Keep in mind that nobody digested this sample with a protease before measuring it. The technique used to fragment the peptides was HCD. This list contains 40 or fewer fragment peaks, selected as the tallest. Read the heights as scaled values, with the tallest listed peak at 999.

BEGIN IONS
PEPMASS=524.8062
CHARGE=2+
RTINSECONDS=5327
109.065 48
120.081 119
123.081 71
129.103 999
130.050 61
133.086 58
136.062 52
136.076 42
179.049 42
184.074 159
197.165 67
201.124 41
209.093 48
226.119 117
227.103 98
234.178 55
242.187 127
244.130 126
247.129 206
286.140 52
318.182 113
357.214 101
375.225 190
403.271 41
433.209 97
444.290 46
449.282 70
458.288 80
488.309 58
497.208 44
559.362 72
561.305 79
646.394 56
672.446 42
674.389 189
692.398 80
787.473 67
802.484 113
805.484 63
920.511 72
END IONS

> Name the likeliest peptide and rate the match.
1) KDIGFIKLD [very high, 99%]

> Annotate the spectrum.
imm F 120.08, b2-H2O 226.12, b2-NH3 227.10, internal IK 242.19, b2 244.13, y2 247.13, internal DIG 286.14, internal IGF 318.18, b3 357.21, y3 375.23, internal DIGF 433.21, b8-H2O++ 449.28, b8++ 458.29, y4 488.31, b5 561.31, a6 646.39, b6 674.39, y6 692.40, y7-H2O 787.47, b7 802.48, y7 805.48, y8 920.51

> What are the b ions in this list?
b2, b3, b5, b6, b7 and b8.

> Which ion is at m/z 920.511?
m/z 920.511: y8, the last 8 residues (DIGFIKLD), charge 1+.

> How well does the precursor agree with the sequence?
Theoretical m/z 524.8055; mass error +1.3 ppm.

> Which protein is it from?
Small ribosomal subunit protein uS14 (Rps29, P62274), residues 48 to 56.